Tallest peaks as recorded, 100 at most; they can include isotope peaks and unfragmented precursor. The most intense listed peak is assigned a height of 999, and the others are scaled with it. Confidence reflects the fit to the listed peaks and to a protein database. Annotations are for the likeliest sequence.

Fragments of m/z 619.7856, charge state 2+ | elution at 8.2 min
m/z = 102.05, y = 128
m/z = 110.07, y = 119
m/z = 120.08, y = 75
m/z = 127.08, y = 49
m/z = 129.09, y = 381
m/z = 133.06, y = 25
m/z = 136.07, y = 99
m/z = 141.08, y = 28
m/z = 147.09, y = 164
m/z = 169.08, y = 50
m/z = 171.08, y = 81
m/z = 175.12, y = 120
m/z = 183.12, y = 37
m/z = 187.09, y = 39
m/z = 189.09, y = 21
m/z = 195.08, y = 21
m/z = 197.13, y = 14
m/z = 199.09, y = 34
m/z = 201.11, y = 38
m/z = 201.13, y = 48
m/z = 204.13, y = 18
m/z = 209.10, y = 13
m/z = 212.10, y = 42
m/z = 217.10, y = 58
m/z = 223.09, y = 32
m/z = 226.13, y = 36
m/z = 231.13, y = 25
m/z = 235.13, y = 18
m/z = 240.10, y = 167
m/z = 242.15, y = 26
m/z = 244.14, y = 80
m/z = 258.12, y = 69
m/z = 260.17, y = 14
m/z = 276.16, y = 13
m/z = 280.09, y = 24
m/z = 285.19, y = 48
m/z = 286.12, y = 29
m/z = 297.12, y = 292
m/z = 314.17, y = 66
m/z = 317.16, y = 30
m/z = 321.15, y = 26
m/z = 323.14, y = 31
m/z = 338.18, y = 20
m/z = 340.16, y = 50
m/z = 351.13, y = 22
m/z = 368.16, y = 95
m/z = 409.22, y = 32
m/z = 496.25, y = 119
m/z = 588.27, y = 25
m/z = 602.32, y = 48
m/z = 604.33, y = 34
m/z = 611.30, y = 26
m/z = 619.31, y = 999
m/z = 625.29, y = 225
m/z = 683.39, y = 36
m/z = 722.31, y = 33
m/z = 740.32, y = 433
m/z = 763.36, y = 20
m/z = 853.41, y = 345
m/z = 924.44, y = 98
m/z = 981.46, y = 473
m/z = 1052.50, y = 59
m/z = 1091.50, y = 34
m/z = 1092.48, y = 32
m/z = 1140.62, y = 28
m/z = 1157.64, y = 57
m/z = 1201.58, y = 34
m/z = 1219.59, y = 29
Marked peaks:
y2: 338.18
y3: 409.22
y4: 496.25
y5: 625.29
y6: 740.32
y7: 853.41
y8: 924.44
y9: 981.46
y2-NH3: 321.15
y6-H2O: 722.31
y10-H2O: 1091.50
b2-H2O: 240.10
b3-H2O: 297.12
b4-H2O: 368.16
a1: 102.05
imm(Y): 136.07
Ranked matches: {"EQGALDESAYR": "99%"}
Mods: none
Formula: C51H79N15O21
Theoretical neutral mass: 1237.5575 Da
Mass error: -0.7 ppm
Explained intensity: 43%
Cleavages seen: 8 of 10
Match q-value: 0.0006
Precursor neutral mass: 1237.557 Da

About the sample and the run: The peptides result from digestion with trypsin.